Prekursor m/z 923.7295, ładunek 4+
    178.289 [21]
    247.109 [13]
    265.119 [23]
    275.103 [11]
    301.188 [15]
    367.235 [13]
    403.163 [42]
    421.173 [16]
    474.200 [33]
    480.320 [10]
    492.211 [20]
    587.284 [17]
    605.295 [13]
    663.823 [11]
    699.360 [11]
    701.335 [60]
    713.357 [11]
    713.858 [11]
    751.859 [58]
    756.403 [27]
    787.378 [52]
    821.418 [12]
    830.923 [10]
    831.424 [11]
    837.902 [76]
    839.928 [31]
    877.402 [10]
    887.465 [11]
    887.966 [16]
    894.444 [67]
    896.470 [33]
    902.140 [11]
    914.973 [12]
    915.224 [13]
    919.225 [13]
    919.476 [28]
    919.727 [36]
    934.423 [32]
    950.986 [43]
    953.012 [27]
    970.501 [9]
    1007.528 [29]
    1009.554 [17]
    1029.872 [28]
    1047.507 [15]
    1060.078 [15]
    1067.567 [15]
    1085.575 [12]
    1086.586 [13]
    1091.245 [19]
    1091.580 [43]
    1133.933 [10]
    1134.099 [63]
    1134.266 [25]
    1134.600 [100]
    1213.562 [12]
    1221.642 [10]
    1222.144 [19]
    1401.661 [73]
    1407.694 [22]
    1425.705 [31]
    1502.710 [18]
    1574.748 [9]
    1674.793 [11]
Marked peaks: 265.119: a2; 275.103: b2-H2O; 367.235: int. PGVL; 403.163: b3-H2O; 421.173: b3; 474.200: b4-H2O; 480.320: int. PGVLL; 492.211: b4; 587.284: b5-H2O; 605.295: b5; 663.823: b11²⁺; 701.335: y12²⁺; 713.357: b12²⁺; 713.858: b12²⁺ iso1; 751.859: y13²⁺; 756.403: y21³⁺; 787.378: y14²⁺; 830.923: b15-H2O²⁺; 831.424: b15-H2O²⁺ iso1; 837.902: y15²⁺; 839.928: b15²⁺; 877.402: y7; 887.465: b16-H2O²⁺; 887.966: b16-H2O²⁺ iso1; 894.444: y16²⁺; 896.470: b16²⁺; 919.225: prec-H2O⁴⁺; 919.476: prec-NH3⁴⁺; 919.727: prec-NH3⁴⁺ iso1; 934.423: y8; 950.986: y17²⁺; 953.012: b17²⁺; 1007.528: y18²⁺; 1009.554: b18²⁺; 1029.872: y28³⁺; 1047.507: y9; 1060.078: b19²⁺; 1067.567: y29³⁺; 1085.575: y20²⁺; 1086.586: b20-H2O²⁺; 1091.245: y30³⁺; 1091.580: y30³⁺ iso1; 1133.933: y31³⁺; 1134.099: y21²⁺; 1134.266: y31³⁺ iso1; 1134.600: y21²⁺ iso1; 1401.661: y12; 1407.694: b12-H2O; 1425.705: b12; 1502.710: y13; 1674.793: y15
Peptide call: EYQAIE[+14.0157]QLAEHVPGVLLLTATPEQLGMESHFAR
Reliability: possible, 45%
Also possible: EYQAIEQLAE[+14.0157]HVPGVLLLTATPEQLGMESHFAR (possible, 40%); none of these (unlikely, 15%)
Same sequence; the site is what is uncertain.
Source protein: RNA polymerase-associated protein RapA (rapA, P60241) | Protein's organism: Escherichia coli | Neutral mass: 3690.889 Da

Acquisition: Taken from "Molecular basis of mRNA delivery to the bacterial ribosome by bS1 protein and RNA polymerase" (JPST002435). The sample is from Escherichia coli. The sample: fraction: peptide SEC fraction 6. Proteins were proteolysed with trypsin. Fragment spectra were generated by HCD and measured on Orbitrap Fusion Lumos.